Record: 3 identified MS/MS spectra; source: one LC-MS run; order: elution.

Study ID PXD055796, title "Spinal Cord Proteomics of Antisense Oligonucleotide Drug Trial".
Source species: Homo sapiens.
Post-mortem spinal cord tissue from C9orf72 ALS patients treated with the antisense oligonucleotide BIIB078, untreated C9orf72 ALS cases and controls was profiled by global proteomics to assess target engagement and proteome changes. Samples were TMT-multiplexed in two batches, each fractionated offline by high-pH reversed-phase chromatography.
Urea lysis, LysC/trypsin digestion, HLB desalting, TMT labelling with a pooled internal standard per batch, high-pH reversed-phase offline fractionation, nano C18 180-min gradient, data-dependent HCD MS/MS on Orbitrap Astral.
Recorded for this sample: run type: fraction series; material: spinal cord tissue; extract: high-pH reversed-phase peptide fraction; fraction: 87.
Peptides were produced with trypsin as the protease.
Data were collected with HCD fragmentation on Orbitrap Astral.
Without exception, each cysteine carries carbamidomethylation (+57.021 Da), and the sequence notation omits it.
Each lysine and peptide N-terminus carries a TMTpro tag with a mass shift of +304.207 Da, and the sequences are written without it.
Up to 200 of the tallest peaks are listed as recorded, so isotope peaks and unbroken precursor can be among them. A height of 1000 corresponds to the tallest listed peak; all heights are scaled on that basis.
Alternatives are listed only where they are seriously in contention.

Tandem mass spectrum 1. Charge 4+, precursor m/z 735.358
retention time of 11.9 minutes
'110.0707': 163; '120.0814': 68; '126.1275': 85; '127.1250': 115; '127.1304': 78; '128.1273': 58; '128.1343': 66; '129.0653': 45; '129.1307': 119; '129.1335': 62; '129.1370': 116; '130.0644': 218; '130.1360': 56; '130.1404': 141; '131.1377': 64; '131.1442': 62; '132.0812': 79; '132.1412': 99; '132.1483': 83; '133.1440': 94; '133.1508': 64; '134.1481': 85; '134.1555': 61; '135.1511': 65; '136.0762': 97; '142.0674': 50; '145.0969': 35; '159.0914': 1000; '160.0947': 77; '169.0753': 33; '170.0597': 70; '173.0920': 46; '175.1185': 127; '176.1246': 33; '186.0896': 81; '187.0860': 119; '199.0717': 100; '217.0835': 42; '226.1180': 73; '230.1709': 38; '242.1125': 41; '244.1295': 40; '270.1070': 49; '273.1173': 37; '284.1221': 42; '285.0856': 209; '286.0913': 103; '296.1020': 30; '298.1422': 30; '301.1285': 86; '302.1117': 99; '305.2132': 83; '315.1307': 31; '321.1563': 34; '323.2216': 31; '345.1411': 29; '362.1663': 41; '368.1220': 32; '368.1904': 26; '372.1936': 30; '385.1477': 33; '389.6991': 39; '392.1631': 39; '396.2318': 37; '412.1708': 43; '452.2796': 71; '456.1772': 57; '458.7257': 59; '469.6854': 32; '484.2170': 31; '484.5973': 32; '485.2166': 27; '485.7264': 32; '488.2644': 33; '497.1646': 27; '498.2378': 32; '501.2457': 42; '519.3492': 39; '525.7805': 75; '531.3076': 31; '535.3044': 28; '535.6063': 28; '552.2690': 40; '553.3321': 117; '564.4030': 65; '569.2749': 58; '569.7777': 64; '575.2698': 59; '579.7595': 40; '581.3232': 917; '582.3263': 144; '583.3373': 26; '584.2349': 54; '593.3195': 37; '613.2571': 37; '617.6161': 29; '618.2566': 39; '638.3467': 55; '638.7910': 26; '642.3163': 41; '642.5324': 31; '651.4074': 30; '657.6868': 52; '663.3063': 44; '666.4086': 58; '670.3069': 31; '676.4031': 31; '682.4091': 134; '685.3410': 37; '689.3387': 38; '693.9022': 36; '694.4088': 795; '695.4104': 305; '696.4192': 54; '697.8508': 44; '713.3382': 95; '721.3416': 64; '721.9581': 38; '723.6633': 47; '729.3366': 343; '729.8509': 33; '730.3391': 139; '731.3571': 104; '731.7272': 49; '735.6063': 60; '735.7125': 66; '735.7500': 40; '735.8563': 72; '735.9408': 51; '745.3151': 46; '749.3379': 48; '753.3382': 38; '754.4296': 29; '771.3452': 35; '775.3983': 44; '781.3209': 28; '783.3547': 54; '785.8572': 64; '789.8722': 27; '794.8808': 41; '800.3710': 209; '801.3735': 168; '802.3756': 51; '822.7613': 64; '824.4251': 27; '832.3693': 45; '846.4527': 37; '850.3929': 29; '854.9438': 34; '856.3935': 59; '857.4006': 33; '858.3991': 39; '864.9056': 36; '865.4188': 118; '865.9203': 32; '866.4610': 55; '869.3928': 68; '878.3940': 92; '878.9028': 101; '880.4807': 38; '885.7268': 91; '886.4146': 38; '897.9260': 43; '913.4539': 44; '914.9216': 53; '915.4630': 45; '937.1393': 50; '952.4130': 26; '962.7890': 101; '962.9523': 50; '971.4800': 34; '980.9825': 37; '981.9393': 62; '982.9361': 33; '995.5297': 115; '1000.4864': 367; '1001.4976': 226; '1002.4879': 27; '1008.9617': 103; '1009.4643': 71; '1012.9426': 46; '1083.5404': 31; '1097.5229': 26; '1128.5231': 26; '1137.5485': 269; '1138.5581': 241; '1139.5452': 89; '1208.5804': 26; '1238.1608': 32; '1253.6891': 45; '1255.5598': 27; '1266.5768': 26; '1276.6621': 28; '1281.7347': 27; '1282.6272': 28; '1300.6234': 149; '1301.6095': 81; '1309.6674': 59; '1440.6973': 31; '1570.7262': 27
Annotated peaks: {"110.0707": "immonium H", "120.0814": "immonium F", "126.1275": "reporter", "127.1250": "reporter", "127.1304": "reporter", "128.1273": "reporter", "128.1343": "reporter", "129.0653": "internal AG", "129.1307": "reporter", "129.1335": "reporter", "129.1370": "reporter", "130.1360": "reporter", "130.1404": "reporter", "131.1377": "reporter", "131.1442": "reporter", "132.1412": "reporter", "132.1483": "reporter", "133.1440": "reporter", "133.1508": "reporter", "134.1481": "reporter", "134.1555": "reporter", "135.1511": "reporter", "136.0762": "immonium Y", "145.0969": "internal TA-CO", "159.0914": "immonium W", "160.0947": "immonium W+i", "173.0920": "internal TA", "175.1185": "y1", "301.1285": "internal YH", "302.1117": "internal WD", "305.2132": "cleaved tag", "321.1563": "y2-NH3", "345.1411": "internal DTAG", "392.1631": "internal PMY", "452.2796": "b1", "484.2170": "y3-NH3", "501.2457": "y3", "553.3321": "a2", "569.2749": "y9(2+)", "569.7777": "y9(2+)+i", "581.3232": "b2", "582.3263": "b2+i", "666.4086": "a3", "676.4031": "b3-H2O", "694.4088": "b3", "695.4104": "b3+i", "696.4192": "b3+2i", "729.3366": "y5", "730.3391": "y5+i", "783.3547": "y6-NH3", "800.3710": "y6", "801.3735": "y6+i", "802.3756": "y6+2i", "880.4807": "b4", "886.4146": "y14(2+)", "913.4539": "y7", "995.5297": "b5", "1000.4864": "y8", "1001.4976": "y8+i", "1137.5485": "y9", "1138.5581": "y9+i", "1300.6234": "y10"}
Candidate: FEIWDTAGQ(+0.98)ERYHSLAPMYYR
Confidence: good
Bonds covered: 14 of 20

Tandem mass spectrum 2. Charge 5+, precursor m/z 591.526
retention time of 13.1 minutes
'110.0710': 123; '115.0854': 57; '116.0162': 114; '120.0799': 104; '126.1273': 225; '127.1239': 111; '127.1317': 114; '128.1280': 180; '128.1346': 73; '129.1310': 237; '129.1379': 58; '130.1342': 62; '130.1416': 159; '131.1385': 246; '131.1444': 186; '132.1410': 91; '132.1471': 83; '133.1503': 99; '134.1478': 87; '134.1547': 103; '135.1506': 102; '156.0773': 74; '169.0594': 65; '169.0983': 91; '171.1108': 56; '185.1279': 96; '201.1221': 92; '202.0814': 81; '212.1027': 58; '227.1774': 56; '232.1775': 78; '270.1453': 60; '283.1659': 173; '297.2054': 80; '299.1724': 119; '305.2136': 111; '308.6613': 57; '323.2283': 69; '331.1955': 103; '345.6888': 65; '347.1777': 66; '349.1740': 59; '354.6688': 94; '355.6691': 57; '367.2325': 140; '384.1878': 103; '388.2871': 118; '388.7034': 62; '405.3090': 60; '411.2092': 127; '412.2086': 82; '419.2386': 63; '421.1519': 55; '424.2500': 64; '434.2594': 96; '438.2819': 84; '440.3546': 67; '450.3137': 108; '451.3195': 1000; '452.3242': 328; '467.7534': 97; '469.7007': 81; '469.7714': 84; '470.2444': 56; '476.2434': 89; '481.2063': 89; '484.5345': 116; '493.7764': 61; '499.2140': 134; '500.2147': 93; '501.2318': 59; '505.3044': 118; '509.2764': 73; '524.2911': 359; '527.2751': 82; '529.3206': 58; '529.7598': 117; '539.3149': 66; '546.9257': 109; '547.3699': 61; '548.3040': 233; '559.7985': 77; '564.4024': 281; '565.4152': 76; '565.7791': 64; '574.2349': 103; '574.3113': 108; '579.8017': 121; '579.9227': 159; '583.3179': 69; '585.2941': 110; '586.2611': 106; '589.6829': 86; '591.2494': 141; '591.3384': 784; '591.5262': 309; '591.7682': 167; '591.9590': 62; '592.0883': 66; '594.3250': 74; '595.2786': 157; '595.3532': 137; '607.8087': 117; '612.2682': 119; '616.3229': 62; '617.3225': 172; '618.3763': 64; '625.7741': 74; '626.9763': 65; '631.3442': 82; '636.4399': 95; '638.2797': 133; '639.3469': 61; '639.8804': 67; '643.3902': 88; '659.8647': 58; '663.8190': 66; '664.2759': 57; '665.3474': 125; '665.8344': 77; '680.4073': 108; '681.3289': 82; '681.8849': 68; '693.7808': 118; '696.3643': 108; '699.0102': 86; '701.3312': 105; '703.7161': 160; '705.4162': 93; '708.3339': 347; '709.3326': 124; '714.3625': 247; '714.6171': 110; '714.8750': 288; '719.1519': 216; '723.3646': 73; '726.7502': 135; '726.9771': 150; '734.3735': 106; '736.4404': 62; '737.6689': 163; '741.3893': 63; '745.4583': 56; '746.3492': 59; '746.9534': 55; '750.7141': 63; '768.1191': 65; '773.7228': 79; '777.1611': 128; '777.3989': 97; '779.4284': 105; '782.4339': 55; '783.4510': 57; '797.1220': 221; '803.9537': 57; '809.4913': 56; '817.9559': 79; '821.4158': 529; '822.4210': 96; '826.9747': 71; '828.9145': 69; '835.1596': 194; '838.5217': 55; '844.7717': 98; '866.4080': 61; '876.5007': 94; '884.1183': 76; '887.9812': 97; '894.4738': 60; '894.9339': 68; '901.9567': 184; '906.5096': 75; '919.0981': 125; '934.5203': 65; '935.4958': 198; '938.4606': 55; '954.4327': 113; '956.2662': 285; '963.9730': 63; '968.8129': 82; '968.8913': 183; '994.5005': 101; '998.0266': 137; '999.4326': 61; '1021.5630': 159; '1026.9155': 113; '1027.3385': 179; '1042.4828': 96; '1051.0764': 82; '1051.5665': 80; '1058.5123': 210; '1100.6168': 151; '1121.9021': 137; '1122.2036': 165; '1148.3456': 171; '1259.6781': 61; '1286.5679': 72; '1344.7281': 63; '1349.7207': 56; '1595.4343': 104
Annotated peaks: {"126.1273": "reporter", "127.1239": "reporter", "127.1317": "reporter", "128.1280": "reporter", "128.1346": "reporter", "129.1310": "reporter", "129.1379": "reporter", "130.1342": "reporter", "130.1416": "reporter", "131.1385": "reporter", "131.1444": "reporter", "132.1410": "reporter", "132.1471": "reporter", "133.1503": "reporter", "134.1478": "reporter", "134.1547": "reporter", "135.1506": "reporter", "305.2136": "cleaved tag", "367.2325": "y4-NH3(2+)", "434.2594": "b1", "451.3195": "y1", "452.3242": "y1+i", "467.7534": "y6-NH3(2+)", "547.3699": "y2-NH3", "548.3040": "b2", "564.4024": "y2", "708.3339": "b3", "709.3326": "b3+i", "821.4158": "b4", "822.4210": "b4+i", "934.5203": "y6-NH3", "1100.6168": "b7-H2O", "1259.6781": "y21(2+)"}
Candidate: ENCLILAVTPANTDLANSDALK with an M+2 precursor
Confidence: good
Bonds covered: 6 of 21

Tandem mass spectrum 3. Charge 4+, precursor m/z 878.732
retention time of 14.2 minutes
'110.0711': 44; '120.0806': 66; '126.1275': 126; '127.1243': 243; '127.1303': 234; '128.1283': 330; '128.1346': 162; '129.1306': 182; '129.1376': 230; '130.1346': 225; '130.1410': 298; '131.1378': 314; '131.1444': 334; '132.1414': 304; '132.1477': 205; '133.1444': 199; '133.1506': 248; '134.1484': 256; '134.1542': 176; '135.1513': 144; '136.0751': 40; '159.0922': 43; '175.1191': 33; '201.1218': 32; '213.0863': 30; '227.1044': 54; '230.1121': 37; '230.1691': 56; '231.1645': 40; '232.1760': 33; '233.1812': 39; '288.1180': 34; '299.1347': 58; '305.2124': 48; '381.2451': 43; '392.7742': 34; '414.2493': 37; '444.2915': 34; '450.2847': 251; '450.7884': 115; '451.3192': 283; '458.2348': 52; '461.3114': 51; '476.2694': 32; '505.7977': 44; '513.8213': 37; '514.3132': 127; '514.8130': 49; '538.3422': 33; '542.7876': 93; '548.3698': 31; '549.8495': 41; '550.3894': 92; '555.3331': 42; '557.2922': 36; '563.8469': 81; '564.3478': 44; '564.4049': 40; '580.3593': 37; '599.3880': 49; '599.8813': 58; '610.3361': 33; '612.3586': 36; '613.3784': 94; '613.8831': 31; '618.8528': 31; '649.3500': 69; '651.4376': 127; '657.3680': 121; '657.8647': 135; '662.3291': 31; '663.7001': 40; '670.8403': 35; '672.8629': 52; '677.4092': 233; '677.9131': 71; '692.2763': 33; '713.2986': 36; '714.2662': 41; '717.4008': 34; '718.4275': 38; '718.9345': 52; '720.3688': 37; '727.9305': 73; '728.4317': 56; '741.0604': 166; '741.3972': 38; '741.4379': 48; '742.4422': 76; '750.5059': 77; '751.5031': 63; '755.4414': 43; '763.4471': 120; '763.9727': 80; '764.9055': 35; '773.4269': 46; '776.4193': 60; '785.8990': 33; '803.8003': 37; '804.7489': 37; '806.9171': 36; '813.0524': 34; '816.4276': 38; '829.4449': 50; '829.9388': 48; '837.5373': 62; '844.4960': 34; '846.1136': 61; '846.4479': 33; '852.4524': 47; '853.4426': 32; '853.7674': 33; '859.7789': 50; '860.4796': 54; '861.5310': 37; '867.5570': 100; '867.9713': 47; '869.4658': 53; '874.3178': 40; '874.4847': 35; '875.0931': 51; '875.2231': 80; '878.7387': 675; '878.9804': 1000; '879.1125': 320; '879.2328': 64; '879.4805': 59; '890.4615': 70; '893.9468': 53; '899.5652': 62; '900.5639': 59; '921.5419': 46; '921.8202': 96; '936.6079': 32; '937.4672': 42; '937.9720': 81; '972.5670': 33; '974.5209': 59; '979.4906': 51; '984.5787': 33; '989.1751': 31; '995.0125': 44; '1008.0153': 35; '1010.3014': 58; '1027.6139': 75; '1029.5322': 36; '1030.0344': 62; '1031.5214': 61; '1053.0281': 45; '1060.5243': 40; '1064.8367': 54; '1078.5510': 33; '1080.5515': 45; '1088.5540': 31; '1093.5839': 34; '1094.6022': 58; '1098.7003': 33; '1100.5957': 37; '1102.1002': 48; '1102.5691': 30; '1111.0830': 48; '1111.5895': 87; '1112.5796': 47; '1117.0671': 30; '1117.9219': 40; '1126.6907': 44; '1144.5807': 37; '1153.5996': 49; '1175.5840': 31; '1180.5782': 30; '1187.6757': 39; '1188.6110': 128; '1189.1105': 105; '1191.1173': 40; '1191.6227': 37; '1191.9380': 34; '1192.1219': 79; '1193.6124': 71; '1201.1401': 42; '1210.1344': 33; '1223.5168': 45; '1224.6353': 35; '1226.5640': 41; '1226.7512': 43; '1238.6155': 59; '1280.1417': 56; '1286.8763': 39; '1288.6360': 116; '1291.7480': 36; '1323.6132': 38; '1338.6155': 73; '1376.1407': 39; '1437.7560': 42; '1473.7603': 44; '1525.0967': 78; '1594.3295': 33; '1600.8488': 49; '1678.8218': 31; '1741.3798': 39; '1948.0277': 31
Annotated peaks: {"126.1275": "reporter", "127.1243": "reporter", "127.1303": "reporter", "128.1283": "reporter", "128.1346": "reporter", "129.1306": "reporter", "129.1376": "reporter", "130.1346": "reporter", "130.1410": "reporter", "131.1378": "reporter", "131.1444": "reporter", "132.1414": "reporter", "132.1477": "reporter", "133.1444": "reporter", "133.1506": "reporter", "134.1484": "reporter", "134.1542": "reporter", "135.1513": "reporter", "231.1645": "b1(2+)", "305.2124": "cleaved tag", "392.7742": "b4(2+)", "450.2847": "b5(2+)", "450.7884": "b5(2+)+i", "451.3192": "y1", "461.3114": "b1", "505.7977": "b6-NH3(2+)", "514.3132": "b6(2+)", "514.8130": "b6(2+)+i", "550.3894": "y2", "555.3331": "b7-NH3(2+)", "563.8469": "b7(2+)", "564.3478": "b7(2+)+i", "613.3784": "b8(2+)", "613.8831": "b8(2+)+i", "651.4376": "y3", "677.4092": "b9(2+)", "677.9131": "b9(2+)+i", "718.9345": "b10-H2O(2+)", "727.9305": "b10(2+)", "728.4317": "b10(2+)+i", "750.5059": "y4", "751.5031": "y4+i", "763.4471": "b11(2+)", "829.4449": "y12(2+)", "837.5373": "y5", "874.4847": "parent-NH3(4+)", "893.9468": "y13(2+)", "899.5652": "b5", "900.5639": "b5+i", "936.6079": "y6", "937.4672": "y14(2+)", "937.9720": "y14(2+)+i", "1027.6139": "b6", "1029.5322": "y16(2+)", "1030.0344": "y16(2+)+i", "1102.1002": "b17-H2O(2+)", "1102.5691": "b17-NH3(2+)", "1111.0830": "b17(2+)", "1111.5895": "b17(2+)+i", "1126.6907": "b7", "1193.6124": "y19(2+)", "1280.1417": "b20-NH3(2+)", "1288.6360": "b20(2+)", "1291.7480": "y9"}
Candidate: RPLIDQVVQTALSETQDPEEVSVTVK, carrying a sodium ion in place of a proton (+21.982 Da) at an undetermined site
Confidence: good